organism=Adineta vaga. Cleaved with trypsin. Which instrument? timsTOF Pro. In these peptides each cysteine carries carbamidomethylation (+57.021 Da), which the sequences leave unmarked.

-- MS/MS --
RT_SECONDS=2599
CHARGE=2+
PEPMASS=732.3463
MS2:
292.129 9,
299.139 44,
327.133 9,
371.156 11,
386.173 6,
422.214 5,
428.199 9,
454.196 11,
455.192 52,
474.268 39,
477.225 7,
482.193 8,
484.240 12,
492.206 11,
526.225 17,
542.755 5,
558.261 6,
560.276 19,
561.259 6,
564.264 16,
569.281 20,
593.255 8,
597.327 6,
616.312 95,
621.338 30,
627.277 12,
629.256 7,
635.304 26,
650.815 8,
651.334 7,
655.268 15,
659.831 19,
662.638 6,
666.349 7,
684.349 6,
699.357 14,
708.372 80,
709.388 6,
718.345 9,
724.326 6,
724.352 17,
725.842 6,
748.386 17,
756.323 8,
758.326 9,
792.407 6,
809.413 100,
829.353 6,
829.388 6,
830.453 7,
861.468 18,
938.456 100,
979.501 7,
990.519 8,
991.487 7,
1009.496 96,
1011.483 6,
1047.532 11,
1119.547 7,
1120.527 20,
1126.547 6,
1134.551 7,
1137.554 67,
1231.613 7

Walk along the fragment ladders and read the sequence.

For the precursor at m/z 732.3463 in charge state 2+, the neutral mass is 1462.678 Da.

For the y series, read from the C-terminus and start from water plus a proton (19.018):
y(n) 474.268: +455.250 = a gap of unknown composition
y(n) 621.338: +147.070 = F
y(n) 708.372: +87.034 = S
y(n) 809.413: +101.041 = T
y(n) 938.456: +129.043 = E
y(n) 1009.496: +71.040 = A
y(n) 1137.554: +128.058 = Q
Last y -> MH+ (whole peptide): 326.13 = a gap consistent with Y + Y

Reading the b ions from the N-terminus, with a proton (1.007) as the start:
b2 327.133: +326.126 = a gap consistent with Y + Y
b3 455.192: +128.059 = Q
b4 526.225: +71.033 = A
b5 655.268: +129.043 = E
b6 756.323: +101.055 = T

Putting the steps together: {326.126}QAETSF{455.250}. This is not a full sequence.

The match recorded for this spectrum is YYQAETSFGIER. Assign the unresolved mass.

Gap 326.126 -> YY (326.127)
Gap 455.250 -> GIER (455.249)
Total: 1462.673 Da calculated, 1462.678 Da from the precursor.

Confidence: 0.99
Fragment annotation: 292.129 [int(YQ)], 299.139 [a2], 327.133 [b2], 455.192 [b3], 474.268 [y4], 492.206 [int(YQAE)], 526.225 [b4], 560.276 [y10-H2O²⁺], 569.281 [y10²⁺], 621.338 [y5], 627.277 [a5], 650.815 [y11²⁺], 655.268 [b5], 708.372 [y6], 756.323 [b6], 809.413 [y7], 938.456 [y8], 991.487 [y9-H2O], 1009.496 [y9], 1119.547 [y10-H2O], 1120.527 [y10-NH3], 1137.554 [y10]